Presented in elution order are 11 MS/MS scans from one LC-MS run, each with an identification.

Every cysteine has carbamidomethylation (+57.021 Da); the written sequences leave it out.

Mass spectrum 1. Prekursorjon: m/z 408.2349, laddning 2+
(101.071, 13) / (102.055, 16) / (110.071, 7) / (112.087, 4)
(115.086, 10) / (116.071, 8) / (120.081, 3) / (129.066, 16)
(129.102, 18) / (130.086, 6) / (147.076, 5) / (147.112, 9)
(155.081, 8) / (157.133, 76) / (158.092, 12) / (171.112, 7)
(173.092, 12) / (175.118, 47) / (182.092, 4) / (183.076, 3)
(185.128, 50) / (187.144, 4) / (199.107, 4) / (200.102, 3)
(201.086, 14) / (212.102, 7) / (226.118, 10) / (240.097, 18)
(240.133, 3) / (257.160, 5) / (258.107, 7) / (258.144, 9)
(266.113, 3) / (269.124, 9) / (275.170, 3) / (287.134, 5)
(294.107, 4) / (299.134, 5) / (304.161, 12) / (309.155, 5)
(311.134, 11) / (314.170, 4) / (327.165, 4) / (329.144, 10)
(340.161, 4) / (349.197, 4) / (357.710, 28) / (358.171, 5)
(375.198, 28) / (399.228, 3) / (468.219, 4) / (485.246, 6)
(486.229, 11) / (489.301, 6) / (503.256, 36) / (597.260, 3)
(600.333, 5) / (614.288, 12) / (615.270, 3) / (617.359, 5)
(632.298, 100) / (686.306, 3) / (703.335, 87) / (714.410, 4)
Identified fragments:
- y1 +K, 147.112
- y2 +Q, 275.170
- y4 +TI, 489.301
- y5 +Q, 617.359
- y6 +P, 714.410
- y6++, 357.710
- b2 +TP, 199.107
- b3 +Q, 327.165
- y1-H2O, 129.102
- y1-NH3, 130.086
- y2-H2O, 257.160
- y2-NH3, 258.144
- y5-NH3, 600.333
- y6-NH3++, 349.197
- b3-H2O, 309.155
- a2, 171.112
- p-H2O++, 399.228
- imm. Q, 101.071
Top candidate: TPQTIQK
Confidence: 90%
Other contenders: none close
Share of listed intensity explained: 16%
Bond coverage: 5 of 6
Probable co-eluting peptide: LAEQAER (2+), giving y1 175.118, b2 185.128, y2 304.161, b3 314.170, y3 375.198, y4 503.256, y5 632.298, y6 703.335

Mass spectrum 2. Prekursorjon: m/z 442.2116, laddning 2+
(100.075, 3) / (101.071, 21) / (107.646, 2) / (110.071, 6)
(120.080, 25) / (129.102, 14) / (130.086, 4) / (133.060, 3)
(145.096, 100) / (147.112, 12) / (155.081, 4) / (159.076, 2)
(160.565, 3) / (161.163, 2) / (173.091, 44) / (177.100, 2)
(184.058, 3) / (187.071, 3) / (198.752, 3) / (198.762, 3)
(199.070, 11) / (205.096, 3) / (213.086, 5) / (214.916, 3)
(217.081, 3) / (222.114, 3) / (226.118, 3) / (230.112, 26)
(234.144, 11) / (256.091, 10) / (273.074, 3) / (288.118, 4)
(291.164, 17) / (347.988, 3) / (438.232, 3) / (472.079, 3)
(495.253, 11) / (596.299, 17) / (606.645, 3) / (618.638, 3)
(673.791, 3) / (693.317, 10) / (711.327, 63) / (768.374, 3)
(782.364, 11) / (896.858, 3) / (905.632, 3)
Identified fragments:
- y1 +K, 147.112
- y2 +S, 234.144
- y3 +G, 291.164
- y4 +F, 438.232
- y5 +G, 495.253
- y6 +T, 596.299
- y7 +D, 711.327
- y8 +A, 782.364
- b2 +TA, 173.091
- b3 +D, 288.118
- y1-H2O, 129.102
- y1-NH3, 130.086
- y7-H2O, 693.317
- b2-H2O, 155.081
- a2, 145.096
- int TG, 159.076
- int GF-CO, 177.100
- int AD, 187.071
- int DT-H2O, 199.070
- int GF, 205.096
- int DT, 217.081
- imm. F, 120.080
Top candidate: TADTGFGSK
Confidence: 99%
Other contenders: none close
Share of listed intensity explained: 75%
Bond coverage: 8 of 8

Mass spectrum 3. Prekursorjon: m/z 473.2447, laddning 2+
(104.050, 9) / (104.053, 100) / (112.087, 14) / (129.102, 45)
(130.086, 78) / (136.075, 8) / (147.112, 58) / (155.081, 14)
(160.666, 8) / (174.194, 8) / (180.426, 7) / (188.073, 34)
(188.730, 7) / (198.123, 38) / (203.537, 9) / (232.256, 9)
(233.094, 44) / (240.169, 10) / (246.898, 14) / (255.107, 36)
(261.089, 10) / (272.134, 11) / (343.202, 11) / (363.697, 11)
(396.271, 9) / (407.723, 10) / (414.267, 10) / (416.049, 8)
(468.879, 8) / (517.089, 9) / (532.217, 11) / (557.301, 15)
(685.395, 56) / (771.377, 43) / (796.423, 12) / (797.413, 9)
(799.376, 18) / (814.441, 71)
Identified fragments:
- y1 +K, 147.112
- y4 +PGL, 414.267
- y6 +DR, 685.395
- y6++, 343.202
- y7 +E, 814.441
- y7++, 407.723
- b2 +ME, 261.089
- b4 +DR, 532.217
- b7 +PGL, 799.376
- y1-H2O, 129.102
- y1-NH3, 130.086
- y7-H2O, 796.423
- y7-NH3, 797.413
- a2, 233.094
- a7, 771.377
- int PG, 155.081
- int DR, 272.134
- imm. M, 104.053
- imm. R-NH3, 112.087
Top candidate: MEDRPGLK
Confidence: 95%
Other contenders: none close
Share of listed intensity explained: 71%
Bond coverage: 4 of 7

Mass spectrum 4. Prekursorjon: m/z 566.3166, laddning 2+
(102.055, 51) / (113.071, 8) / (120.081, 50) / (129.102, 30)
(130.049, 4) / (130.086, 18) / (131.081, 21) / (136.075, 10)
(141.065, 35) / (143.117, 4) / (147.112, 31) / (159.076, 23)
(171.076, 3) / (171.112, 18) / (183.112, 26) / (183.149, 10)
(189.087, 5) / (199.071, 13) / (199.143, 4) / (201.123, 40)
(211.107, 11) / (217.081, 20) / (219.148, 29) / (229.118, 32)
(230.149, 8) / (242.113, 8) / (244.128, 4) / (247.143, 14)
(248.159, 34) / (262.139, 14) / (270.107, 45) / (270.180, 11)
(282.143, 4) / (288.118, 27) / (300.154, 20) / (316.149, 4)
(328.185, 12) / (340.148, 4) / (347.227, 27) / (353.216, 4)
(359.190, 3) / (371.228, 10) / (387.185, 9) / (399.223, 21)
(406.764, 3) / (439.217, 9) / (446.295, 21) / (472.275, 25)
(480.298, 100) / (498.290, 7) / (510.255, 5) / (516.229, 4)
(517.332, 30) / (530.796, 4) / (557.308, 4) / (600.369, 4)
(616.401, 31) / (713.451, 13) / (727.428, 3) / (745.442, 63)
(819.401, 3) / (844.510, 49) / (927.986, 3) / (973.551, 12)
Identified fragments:
- y1 +K, 147.112
- y2 +T, 248.159
- y3 +V, 347.227
- y4 +V, 446.295
- y5 +A, 517.332
- y6 +V, 616.401
- y7 +E, 745.442
- y8 +V, 844.510
- y9 +E, 973.551
- y10++ +S, 530.796
- b2 +AS, 159.076
- b3 +E, 288.118
- b4 +V, 387.185
- b5 +E, 516.229
- y1-H2O, 129.102
- y1-NH3, 130.086
- y2-H2O, 230.149
- y7-H2O, 727.428
- b2-H2O, 141.065
- b3-H2O, 270.107
- a2, 131.081
- a4, 359.190
- p-H2O++, 557.308
- int VA-CO, 143.117
- int VA, 171.112
- int VT-H2O, 183.112
- int SE-CO, 189.087
- int SE-H2O, 199.071
- int VV, 199.143
- int VT, 201.123
- int EV-H2O, 211.107
- int SE, 217.081
- int EV, 229.118
- int VAV, 270.180
- int EVA-H2O, 282.143
- int EVA, 300.154
- int SEV, 316.149
- int VEV, 328.185
- int AVVT, 371.228
- int VEVA, 399.223
- imm. E, 102.055
Top candidate: ASEVEVAVVTK
Confidence: 99%
Other contenders: none close
Share of listed intensity explained: 71%
Bond coverage: 10 of 10

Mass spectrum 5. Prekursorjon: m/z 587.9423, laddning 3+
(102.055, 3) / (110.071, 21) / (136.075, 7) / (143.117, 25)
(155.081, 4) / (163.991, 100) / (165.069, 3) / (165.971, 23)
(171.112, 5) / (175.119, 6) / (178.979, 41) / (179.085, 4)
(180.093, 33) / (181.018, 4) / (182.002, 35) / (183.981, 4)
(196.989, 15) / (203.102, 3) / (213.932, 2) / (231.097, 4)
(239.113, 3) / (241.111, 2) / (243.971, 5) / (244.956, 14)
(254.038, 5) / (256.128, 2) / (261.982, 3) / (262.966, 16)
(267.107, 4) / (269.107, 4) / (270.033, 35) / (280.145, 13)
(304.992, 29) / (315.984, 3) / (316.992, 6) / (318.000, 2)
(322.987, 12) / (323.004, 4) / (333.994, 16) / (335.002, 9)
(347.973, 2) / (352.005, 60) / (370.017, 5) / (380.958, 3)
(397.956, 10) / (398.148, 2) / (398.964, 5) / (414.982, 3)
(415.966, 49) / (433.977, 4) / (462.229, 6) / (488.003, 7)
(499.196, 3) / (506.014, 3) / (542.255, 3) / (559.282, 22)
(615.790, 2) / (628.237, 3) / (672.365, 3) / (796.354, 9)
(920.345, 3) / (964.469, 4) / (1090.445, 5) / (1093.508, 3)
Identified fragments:
- y1 +R, 175.119
- y4 +GTE, 462.229
- y5 +P, 559.282
- y5++, 280.145
- y6 +L, 672.365
- y8 +YE, 964.469
- y9 +E, 1093.508
- y10++ +H, 615.790
- y13++ +TEM, 796.354
- b2 +AV, 171.112
- b9, 1090.445
- y5-NH3, 542.255
- a2, 143.117
- imm. E, 102.055
- imm. H, 110.071
- imm. Y, 136.075
Top candidate: AVTEMHEYELPGTER
Confidence: 99%
Other contenders: none close
Share of listed intensity explained: 18%
Bond coverage: 8 of 14

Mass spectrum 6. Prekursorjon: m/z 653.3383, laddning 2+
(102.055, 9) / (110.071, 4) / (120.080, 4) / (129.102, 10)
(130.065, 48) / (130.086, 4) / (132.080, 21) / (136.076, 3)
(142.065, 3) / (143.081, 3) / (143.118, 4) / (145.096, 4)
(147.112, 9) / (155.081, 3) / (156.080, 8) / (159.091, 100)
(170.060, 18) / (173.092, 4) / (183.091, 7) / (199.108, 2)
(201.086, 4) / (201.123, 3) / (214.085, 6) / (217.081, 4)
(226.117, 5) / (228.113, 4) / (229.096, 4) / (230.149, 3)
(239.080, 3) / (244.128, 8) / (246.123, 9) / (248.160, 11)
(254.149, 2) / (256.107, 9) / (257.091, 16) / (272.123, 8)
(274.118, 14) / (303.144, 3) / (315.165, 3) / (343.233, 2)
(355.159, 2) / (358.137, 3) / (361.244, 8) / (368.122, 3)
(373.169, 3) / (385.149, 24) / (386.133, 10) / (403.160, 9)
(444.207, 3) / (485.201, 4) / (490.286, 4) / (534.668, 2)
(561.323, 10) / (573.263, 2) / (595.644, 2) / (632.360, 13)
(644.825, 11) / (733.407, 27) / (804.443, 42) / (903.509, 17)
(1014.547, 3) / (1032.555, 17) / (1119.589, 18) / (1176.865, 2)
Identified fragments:
- y1 +K, 147.112
- y2 +T, 248.160
- y3 +L, 361.244
- y4 +E, 490.286
- y5 +A, 561.323
- y6 +A, 632.360
- y7 +T, 733.407
- y8 +A, 804.443
- y9 +V, 903.509
- y10 +E, 1032.555
- y11 +S, 1119.589
- b2 +WS, 274.118
- b3 +E, 403.160
- b5 +VA, 573.263
- y1-H2O, 129.102
- y1-NH3, 130.086
- y2-H2O, 230.149
- y3-H2O, 343.233
- y10-H2O, 1014.547
- b2-H2O, 256.107
- b3-H2O, 385.149
- a2, 246.123
- p-NH3++, 644.825
- int AA, 143.081
- int AT-CO, 145.096
- int AT-H2O, 155.081
- int AT, 173.092
- int AE, 201.086
- int SE, 217.081
- int ATA-H2O, 226.117
- int ATA, 244.128
- int AAE, 272.123
- int ATAA, 315.165
- int TAAE, 373.169
- imm. E, 102.055
- imm. W, 159.091
Top candidate: WSEVATAAELTK
Confidence: 99%
Other contenders: none close
Share of listed intensity explained: 69%
Bond coverage: 11 of 11

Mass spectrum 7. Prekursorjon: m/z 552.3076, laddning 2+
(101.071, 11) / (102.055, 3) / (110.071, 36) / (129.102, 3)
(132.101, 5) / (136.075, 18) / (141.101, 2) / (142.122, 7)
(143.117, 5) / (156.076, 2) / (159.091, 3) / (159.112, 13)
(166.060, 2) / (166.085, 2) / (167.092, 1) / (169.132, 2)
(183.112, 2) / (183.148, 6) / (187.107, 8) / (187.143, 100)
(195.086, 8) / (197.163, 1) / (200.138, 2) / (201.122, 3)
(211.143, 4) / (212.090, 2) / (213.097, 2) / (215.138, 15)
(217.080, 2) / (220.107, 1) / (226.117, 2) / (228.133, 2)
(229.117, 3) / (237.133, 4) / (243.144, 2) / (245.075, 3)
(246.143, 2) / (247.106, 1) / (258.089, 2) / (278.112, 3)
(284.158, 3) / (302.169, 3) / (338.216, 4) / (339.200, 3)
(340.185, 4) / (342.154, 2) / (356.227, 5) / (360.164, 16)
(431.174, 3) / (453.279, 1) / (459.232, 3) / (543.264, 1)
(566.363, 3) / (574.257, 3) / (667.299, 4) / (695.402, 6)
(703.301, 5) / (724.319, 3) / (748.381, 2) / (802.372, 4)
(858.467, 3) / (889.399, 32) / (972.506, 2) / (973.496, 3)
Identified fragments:
- y1 +L, 132.101
- y2 +N, 246.143
- y6, 748.381
- b2 +KN, 243.144
- b3 +L, 356.227
- b4 +P, 453.279
- b5 +I, 566.363
- b6 +E, 695.402
- b7 +Y, 858.467
- b8 +N, 972.506
- y2-H2O, 228.133
- y2-NH3, 229.117
- b2-NH3, 226.117
- b3-H2O, 338.216
- b3-NH3, 339.200
- imm. E, 102.055
- imm. Y, 136.075
Top candidate: KNLPIEYNL
Confidence: 90%
Other contenders: none close
Share of listed intensity explained: 16%
Bond coverage: 7 of 8

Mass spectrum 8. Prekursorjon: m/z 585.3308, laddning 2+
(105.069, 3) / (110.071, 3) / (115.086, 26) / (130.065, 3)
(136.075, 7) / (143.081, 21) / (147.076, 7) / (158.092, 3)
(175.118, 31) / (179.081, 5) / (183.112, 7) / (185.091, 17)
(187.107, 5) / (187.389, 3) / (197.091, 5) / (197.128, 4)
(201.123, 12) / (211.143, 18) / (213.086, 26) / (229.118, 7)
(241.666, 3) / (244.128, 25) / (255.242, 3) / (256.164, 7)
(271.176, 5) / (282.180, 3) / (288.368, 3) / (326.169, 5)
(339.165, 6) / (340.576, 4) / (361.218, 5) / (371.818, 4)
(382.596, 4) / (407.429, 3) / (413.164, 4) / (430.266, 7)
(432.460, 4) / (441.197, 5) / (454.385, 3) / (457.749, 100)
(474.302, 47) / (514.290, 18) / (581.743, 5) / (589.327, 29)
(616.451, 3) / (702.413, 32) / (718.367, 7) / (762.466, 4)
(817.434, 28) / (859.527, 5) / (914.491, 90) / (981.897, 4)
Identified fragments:
- y1 +R, 175.118
- y4 +SVI, 474.302
- y5 +D, 589.327
- y6 +L, 702.413
- y7 +D, 817.434
- y8 +P, 914.491
- y8++, 457.749
- y9++ +L, 514.290
- b2 +AA, 143.081
- b3 +L, 256.164
- y1-NH3, 158.092
- y2-NH3, 271.176
- a2, 115.086
- int PD-CO, 185.091
- int SV, 187.107
- int DL-CO, 201.123
- int LP, 211.143
- int PD, 213.086
- int DL, 229.118
- int ALP, 282.180
- int LPD, 326.169
- int PDLD, 441.197
Top candidate: AALPDLDSVIR
Confidence: 99%
Other contenders: none close
Share of listed intensity explained: 78%
Bond coverage: 7 of 10

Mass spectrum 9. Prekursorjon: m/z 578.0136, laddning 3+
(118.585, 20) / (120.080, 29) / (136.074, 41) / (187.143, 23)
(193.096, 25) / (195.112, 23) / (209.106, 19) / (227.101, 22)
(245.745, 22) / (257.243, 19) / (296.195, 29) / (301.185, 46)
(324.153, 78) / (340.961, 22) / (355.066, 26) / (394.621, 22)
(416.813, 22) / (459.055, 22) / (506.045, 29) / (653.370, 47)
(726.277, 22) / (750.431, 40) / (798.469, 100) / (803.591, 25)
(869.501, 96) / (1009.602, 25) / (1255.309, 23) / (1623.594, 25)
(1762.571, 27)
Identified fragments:
- y3 +GPK, 301.185
- y8, 798.469
- y9 +A, 869.501
- y13++, 653.370
- b7, 750.431
- b3-H2O, 296.195
- a2, 187.143
- int PPE, 324.153
Top candidate: LTVLPPEIAGLDLVGPK
Confidence: 90%
Other contenders: none close
Share of listed intensity explained: 47%
Bond coverage: 5 of 16

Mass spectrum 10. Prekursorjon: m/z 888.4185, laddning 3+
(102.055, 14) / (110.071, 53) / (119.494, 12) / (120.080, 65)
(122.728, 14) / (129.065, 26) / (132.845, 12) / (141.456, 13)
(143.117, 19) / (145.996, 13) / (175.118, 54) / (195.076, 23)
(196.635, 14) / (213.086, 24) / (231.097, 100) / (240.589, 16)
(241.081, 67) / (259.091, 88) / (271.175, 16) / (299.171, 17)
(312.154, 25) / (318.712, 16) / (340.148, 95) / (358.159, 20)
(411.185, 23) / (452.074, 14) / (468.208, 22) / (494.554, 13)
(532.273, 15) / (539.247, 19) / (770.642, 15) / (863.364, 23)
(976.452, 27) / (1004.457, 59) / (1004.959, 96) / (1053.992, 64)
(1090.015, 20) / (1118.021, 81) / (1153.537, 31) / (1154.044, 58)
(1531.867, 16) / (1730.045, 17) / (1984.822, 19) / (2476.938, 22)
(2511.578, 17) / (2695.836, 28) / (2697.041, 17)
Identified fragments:
- y1 +R, 175.118
- y7, 976.452
- y16++, 1004.457
- y17++ +V, 1053.992
- y19++ +GA, 1118.021
- y20++ +A, 1153.537
- b2 +EE, 259.091
- b3 +V, 358.159
- b2-H2O, 241.081
- b3-H2O, 340.148
- b4-H2O, 411.185
- b5-H2O, 468.208
- b6-H2O, 539.247
- a1, 102.055
- a2, 231.097
- int AG, 129.065
- int VAGA, 299.171
- imm. H, 110.071
- imm. F, 120.080
- y16++ 13C, 1004.959
- y20++ 13C, 1154.044
Top candidate: EEVAGAVGLLYDADHFQYFFTDR
Confidence: 90%
Other contenders: none close
Share of listed intensity explained: 70%
Bond coverage: 7 of 22

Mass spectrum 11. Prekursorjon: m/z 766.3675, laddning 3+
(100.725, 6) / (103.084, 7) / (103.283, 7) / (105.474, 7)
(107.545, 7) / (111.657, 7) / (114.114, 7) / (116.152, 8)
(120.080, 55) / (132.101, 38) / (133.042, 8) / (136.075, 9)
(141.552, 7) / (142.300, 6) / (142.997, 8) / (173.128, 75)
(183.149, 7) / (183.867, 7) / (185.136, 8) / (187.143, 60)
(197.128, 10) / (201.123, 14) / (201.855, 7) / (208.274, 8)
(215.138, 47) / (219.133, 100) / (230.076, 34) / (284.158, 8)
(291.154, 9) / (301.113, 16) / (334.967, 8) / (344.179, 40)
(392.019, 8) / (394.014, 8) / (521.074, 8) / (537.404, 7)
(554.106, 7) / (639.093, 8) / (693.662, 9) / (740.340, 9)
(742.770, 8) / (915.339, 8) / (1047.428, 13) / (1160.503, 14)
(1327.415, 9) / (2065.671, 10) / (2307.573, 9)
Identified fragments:
- y1 +I, 132.101
- y2 +S, 219.133
- b2 +TL, 215.138
- b3 +E, 344.179
- b9, 1047.428
- b10 +I, 1160.503
- y2-H2O, 201.123
- b2-H2O, 197.128
- b7-H2O, 740.340
- a2, 187.143
- int ND, 230.076
- int NDA, 301.113
- imm. F, 120.080
- imm. C(cam), 133.042
Top candidate: TLEIDGECEIFSATVNDAISI
Confidence: 90%
Other contenders: none close
Share of listed intensity explained: 59%
Bond coverage: 6 of 20

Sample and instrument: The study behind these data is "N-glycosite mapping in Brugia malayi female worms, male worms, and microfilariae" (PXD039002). Species: Brugia malayi. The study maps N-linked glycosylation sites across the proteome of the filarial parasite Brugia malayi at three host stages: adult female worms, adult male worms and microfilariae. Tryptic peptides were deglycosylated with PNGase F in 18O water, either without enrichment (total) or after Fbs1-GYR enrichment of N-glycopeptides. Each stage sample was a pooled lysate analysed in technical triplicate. Sample details: material: whole worms; time: adult female; treatment: PNGase F deglycosylation in 18O water; extract: total tryptic peptides (no enrichment). The protease used was trypsin. Note that the data were acquired on Q Exactive with HCD fragmentation.